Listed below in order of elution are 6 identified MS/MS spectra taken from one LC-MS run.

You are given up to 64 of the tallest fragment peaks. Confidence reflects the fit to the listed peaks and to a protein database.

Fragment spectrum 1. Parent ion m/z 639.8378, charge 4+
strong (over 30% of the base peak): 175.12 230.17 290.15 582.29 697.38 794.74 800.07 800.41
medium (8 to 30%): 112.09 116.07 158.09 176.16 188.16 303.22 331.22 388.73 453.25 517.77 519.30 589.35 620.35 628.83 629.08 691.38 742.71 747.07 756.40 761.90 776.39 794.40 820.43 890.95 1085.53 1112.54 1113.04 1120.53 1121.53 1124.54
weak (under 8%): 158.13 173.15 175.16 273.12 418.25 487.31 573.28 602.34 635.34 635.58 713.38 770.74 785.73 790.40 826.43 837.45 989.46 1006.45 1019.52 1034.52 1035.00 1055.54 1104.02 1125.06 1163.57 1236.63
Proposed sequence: [+229.1629]-TSTTAEK[+229.1629]TDEEEK[+229.1629]EDR, 99%
Protein: ATP-dependent RNA helicase DDX19A (DDX19A, Q9NUU7)
Matched peaks:
112.09  imm. R-NH3
158.09  y1-NH3+
175.12  y1+
230.17  whole tag
273.12  y2-NH3+
290.15  y2+
303.22  a1+
331.22  b1+
388.73  y4++
418.25  b2+
453.25  y5++
487.31  internal EK[+229.1629]
517.77  y6++
519.30  b3+
573.28  y7-H2O++
582.29  y7++
589.35  b7++
602.34  b4-H2O+
620.35  b4+
635.34  precursor-H2O++++
635.58  precursor-NH3++++
691.38  b5+
697.38  b9++
713.38  b13+++
742.71  y15+++
756.40  b14+++
761.90  b10++
794.74  b15+++
820.43  b6+
826.43  b11++
890.95  b12++
1019.52  y13++
1163.57  y7+

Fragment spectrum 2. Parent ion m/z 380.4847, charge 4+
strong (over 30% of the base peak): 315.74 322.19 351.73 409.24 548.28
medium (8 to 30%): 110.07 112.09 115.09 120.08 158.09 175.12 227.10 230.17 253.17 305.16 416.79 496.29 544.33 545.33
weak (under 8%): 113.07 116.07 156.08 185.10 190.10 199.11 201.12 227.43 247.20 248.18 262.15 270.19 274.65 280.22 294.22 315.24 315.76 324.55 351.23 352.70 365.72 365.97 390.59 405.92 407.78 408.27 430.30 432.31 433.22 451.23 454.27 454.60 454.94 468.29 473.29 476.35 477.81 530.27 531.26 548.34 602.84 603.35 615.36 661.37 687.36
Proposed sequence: [+229.1629]-K[+229.1629]DIRPEFR, 99%
Protein: Nuclear factor 1 X-type (NFIX, Q14938)
Matched peaks:
112.09  imm. R-NH3
120.08  imm. F
158.09  y1-NH3+
175.12  y1+
199.11  internal PE-CO
227.10  internal PE
230.17  whole tag
270.19  internal IR
274.65  y4++
294.22  b1++
305.16  y2-NH3+
322.19  y2+
324.55  b4+++
351.73  b2++
352.70  y5++
408.27  b3++
409.24  y6++
433.22  y3-H2O+
451.23  y3+
477.81  b4-NH3++
496.29  internal IRPE
530.27  y4-H2O+
531.26  y4-NH3+
548.28  y4+
687.36  y5-NH3+

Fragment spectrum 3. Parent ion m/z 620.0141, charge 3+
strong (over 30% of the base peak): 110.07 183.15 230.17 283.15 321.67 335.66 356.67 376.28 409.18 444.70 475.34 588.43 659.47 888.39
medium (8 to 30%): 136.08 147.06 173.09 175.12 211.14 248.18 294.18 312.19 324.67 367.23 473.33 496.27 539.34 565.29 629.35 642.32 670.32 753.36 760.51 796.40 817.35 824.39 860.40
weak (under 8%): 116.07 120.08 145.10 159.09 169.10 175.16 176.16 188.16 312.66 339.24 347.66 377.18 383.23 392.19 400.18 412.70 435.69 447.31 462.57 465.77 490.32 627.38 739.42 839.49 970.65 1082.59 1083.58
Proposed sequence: [+229.1629]-HEC[+71.0371]M[+15.9949]APLTALVK[+229.1629], 90%
Protein: DNA-dependent protein kinase catalytic subunit (PRKDC, P78527)
Matched peaks:
110.07  imm. H
145.10  internal TA-CO
169.10  internal AP
173.09  internal TA
183.15  internal PL-CO
211.14  internal PL
230.17  whole tag
294.18  internal PLT-H2O
312.19  internal PLT
335.66  b3++
339.24  a1+
367.23  b1+
376.28  y1+
383.23  internal APLT
400.18  b4-H2O++
409.18  b4++
435.69  b5-H2O++
444.70  b5++
475.34  y2+
496.27  b2+
588.43  y3+
642.32  a3+
659.47  y4+
670.32  b3+
753.36  b4-CH4SO+
760.51  y5+
817.35  b4+
824.39  b5-CH4SO+
860.40  a5+
888.39  b5+
970.65  y7+

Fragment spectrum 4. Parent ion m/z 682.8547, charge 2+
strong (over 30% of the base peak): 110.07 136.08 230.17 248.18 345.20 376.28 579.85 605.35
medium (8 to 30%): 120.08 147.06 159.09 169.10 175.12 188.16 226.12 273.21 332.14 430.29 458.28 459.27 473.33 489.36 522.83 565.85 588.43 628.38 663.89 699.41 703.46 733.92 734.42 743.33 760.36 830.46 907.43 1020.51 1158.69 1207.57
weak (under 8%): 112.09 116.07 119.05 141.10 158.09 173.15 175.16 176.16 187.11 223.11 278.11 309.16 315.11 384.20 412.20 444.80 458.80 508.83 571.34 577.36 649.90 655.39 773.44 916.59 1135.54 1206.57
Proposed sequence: [+229.1629]-DIFPAGWC[+71.0371]R, 90%
Protein: Sex comb on midleg-like protein 2 (SCML2, Q9UQR0)
Matched peaks:
112.09  imm. R-NH3
120.08  imm. F
158.09  y1-NH3+
159.09  imm. W
175.12  y1+
226.12  internal PAG
230.17  whole tag
332.14  y2-NH3+
345.20  b1+
412.20  internal PAGW
430.29  a2+
458.28  b2+
577.36  a3+
605.35  b3+
743.33  y6-NH3+
760.36  y6+
773.44  b5+
830.46  b6+
907.43  y7+
1020.51  y8+

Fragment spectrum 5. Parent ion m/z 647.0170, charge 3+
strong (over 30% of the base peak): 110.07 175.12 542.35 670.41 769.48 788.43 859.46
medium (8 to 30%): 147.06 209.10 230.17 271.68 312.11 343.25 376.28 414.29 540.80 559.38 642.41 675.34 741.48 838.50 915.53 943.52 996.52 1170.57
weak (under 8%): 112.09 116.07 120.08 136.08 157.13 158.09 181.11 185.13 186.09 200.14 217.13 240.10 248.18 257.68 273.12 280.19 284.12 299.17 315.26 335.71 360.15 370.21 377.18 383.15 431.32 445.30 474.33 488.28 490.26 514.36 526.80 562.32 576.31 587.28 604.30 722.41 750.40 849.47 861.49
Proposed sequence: [+229.1629]-LAQQVC[+71.0371]HAIANISDR, 90%
Protein: Condensin complex subunit 1 (NCAPD2, Q15021)
Matched peaks:
110.07  imm. H
112.09  imm. R-NH3
157.13  internal AI-CO
158.09  y1-NH3+
175.12  y1+
181.11  internal HA-CO
185.13  internal AI
186.09  internal AN
209.10  internal HA
230.17  whole tag
273.12  y2-NH3+
284.12  internal C[+71.0371]H-CO
299.17  internal IAN
312.11  internal C[+71.0371]H
315.26  a1+
343.25  b1+
360.15  y3-NH3+
370.21  internal AIAN
377.18  y3+
383.15  internal C[+71.0371]HA
414.29  b2+
490.26  y4+
514.36  a3+
540.80  b7++
542.35  b3+
576.31  b8++
587.28  y5-NH3+
604.30  y5+
642.41  a4+
670.41  b4+
675.34  y6+
741.48  a5+
769.48  b5+
788.43  y7+
859.46  y8+
915.53  a6+
943.52  b6+
996.52  y9+
1170.57  y10+

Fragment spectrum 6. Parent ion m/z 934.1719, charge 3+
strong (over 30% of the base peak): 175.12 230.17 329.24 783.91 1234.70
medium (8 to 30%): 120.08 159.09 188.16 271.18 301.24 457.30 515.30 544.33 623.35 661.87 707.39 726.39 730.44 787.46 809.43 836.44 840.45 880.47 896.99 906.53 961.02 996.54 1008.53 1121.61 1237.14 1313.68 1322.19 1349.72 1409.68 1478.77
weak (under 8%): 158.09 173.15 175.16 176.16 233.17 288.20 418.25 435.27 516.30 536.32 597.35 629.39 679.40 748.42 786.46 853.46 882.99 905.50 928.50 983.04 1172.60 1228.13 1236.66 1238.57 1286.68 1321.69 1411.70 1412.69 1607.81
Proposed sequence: [+229.1629]-VQSYEK[+229.1629]EEDLLQAWSTFIR, 99%
Protein: DNA polymerase delta catalytic subunit (POLD1, P28340)
Matched peaks:
120.08  imm. F
158.09  y1-NH3+
159.09  imm. W
175.12  y1+
230.17  whole tag
271.18  y2-NH3+
288.20  y2+
301.24  a1+
329.24  b1+
418.25  y3-NH3+
435.27  y3+
457.30  b2+
536.32  y4+
544.33  b3+
597.35  b6++
623.35  y5+
661.87  b7++
679.40  a4+
707.39  b4+
726.39  b8++
783.91  b9++
809.43  y6+
836.44  b5+
840.45  b10++
880.47  y7+
896.99  b11++
928.50  precursor-NH3+++
961.02  b12++
983.04  y14++
996.54  b13++
1008.53  y8+
1121.61  y9+
1172.60  y17++
1228.13  y18-NH3++
1234.70  y10+
1349.72  y11+
1478.77  y12+
1607.81  y13+

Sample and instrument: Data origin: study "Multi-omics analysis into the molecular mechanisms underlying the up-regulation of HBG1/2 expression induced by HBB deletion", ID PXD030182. The sample was taken from Homo sapiens. The study asks how homozygous knockout of HBB in the human erythroid progenitor cell line HUDEP2 leads to up-regulation of HBG1/2 (fetal globin). Wild-type and HBB-knockout cells (three biological replicates each) were compared by ATAC-seq, RNA-seq, TMT-labelled proteomics and TiO2-enriched phosphoproteomics. Sample details: strain: HUDEP2; material: cells; mixed conditions: wild type and HBB knockout. Cleaved with trypsin. Peptides were fragmented with HCD and the spectra were recorded on LTQ Orbitrap.